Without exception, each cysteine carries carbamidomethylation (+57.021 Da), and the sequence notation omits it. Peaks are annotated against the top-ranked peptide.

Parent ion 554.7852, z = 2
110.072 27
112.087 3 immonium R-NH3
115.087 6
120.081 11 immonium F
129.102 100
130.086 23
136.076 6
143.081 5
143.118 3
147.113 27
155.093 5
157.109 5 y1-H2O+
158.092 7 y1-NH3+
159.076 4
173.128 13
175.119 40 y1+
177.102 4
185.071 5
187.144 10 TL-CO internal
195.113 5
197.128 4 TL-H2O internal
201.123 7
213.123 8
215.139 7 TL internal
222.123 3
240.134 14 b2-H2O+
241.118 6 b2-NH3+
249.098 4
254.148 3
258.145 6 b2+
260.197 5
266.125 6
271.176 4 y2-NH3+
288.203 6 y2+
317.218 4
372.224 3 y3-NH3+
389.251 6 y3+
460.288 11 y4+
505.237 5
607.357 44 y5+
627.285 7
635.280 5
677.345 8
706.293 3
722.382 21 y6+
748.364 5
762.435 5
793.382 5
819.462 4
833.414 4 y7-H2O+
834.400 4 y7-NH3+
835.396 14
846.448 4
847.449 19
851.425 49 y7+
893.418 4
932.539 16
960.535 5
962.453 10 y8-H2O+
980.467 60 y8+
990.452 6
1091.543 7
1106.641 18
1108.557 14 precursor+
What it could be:
- KEEDFATLR (confidence 99%)
PTMs: none
Calculated mass: 1107.5560 Da
Matched intensity: 46%
Source protein: CDK-activating kinase assembly factor MAT1 (LOC118279375, A0A2H1WTW5)
Location: 85-93
Order not fixed by the main ion series: none

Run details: Organisms in this study: Spodoptera frugiperda and Trichoplusia ni. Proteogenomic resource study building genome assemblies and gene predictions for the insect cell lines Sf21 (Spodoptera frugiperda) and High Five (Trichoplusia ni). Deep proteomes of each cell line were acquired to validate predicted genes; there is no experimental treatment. Sample conditions: strain: Sf21; material: cells; extract: tryptic peptides, high pH reversed-phase prefractionated; method: MaxQuant Andromeda peak list, HCD FTMS. The proteins underwent trypsin digestion. Charge deconvolution was applied to those fragments whose charge was readable.